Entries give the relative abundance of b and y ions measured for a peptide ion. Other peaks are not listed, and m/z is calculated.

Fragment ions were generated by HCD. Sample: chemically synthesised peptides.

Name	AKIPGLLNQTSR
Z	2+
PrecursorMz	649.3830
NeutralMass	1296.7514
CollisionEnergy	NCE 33
peak_mz    Abundance  label
985.543    1000       y9
200.139    380        b2
493.275    350        y9++
313.223    300        b3
888.490    80         y8
1098.627   70         y10
549.817    60         y10++
605.300    60         y5
718.384    60         y6
175.119    20         y1
831.468    20         y7
363.199    10         y3
491.257    10         y4

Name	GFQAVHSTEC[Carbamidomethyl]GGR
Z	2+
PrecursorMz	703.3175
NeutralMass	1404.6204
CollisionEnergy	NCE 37
peak_mz    Abundance  label
903.374    1000       y8
766.315    740        y7
333.156    520        b3
404.193    330        b4
1002.442   330        y9
1073.479   300        y10
452.191    250        y8++
679.283    210        y6
205.097    190        b2
449.193    160        y4
175.119    70         y1
578.235    60         y5
289.162    50         y3
1201.538   50         y11
640.320    40         b6
503.261    30         b5
537.243    30         y10++
501.725    20         y9++
727.352    20         b7
232.140    10         y2
601.273    10         y11++
674.807    10         y12++

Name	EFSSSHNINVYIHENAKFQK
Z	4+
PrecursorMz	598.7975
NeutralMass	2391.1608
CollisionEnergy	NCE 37
peak_mz    Abundance  label
501.262    1000       y8++
864.457    605        y7
147.113    568        y1
1001.516   556        y8
422.240    383        y3
557.804    346        y9++
639.336    259        y10++
735.415    259        y6
1114.600   222        y9
275.171    210        y2
550.335    210        y4
859.455    185        y14++
618.992    173        y15+++
745.891    161        y12++
621.372    136        y5
688.870    123        y11++
1277.664   111        y10
277.118    99         b2
706.024    99         y18+++
648.003    86         y16+++
802.433    86         y13++
749.359    74         b19+++

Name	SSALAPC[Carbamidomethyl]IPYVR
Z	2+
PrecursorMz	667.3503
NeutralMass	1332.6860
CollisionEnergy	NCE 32
peak_mz    Abundance  label
904.471    1000       y7
975.508    230        y8
246.108    170        b3
452.739    150        y7++
534.303    120        y4
175.119    110        y1
359.193    90         b4
807.418    50         y6
1088.592   50         y9
430.230    40         b5
488.258    30         y8++
647.388    30         y5
175.071    20         b2
1159.629   20         y10

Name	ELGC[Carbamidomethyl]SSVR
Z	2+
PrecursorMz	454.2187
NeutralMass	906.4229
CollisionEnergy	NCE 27
peak_mz    Abundance  label
665.304    1000       y6
448.251    930        y4
361.219    250        y3
608.282    170        y5
304.645    140        y5++
175.119    120        y1
333.155    110        y6++
243.134    100        b2
274.187    70         y2
389.697    50         y7++
778.388    30         y7